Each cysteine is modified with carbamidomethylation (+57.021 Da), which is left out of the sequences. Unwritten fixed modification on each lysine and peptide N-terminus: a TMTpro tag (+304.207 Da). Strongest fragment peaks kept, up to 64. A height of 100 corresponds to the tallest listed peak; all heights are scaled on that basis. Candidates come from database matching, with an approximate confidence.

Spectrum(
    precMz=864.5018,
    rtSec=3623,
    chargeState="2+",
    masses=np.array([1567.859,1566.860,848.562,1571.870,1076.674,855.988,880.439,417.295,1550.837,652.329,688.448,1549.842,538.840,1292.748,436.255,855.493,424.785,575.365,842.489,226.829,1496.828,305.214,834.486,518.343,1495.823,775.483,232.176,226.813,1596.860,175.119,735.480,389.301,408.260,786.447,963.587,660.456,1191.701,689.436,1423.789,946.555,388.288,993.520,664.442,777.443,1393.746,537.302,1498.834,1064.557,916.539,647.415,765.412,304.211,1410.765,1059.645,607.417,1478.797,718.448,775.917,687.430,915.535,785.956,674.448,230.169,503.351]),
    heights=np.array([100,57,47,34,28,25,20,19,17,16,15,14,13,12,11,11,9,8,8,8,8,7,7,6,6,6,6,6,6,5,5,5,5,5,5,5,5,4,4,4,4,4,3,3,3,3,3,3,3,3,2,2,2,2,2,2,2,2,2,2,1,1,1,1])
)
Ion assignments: y1 +R at 175.119; y2 +K at 607.417; y3 +G at 664.442; y4 +A at 735.480; y5 +L at 848.562; y5^2 at 424.785; y6 +D at 963.587; y7 +L at 1076.674; y7^2 at 538.840; y8 +D at 1191.701; y9 +T at 1292.748; b1 +M at 436.255; b2 +T at 537.302; b3 +D at 652.329; b4 +L at 765.412; b5 +D at 880.439; b6 +L at 993.520; b7 +A at 1064.557; b9^2 +GK at 777.443; y3-17 at 647.415; y4-17 at 718.448; y6-17 at 946.555; y7-17 at 1059.645; a1 at 408.260; p-18^2 at 855.493; p-17^2 at 855.988; internal-LAGK at 674.448; intact tag at 305.214
Sequence: MTDLDLAGKR [secure, 99%]
Mods: only the fixed ones
Molecular formula: C62[13C]14H132N16[15N]4O22S
Backbone bonds with an ion: 9 of 9
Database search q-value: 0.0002
Measured neutral mass: 1726.989 Da
Residues whose order the peaks leave open: none

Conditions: For digestion, trypsin was used. Analysis was carried out on Orbitrap Fusion Lumos.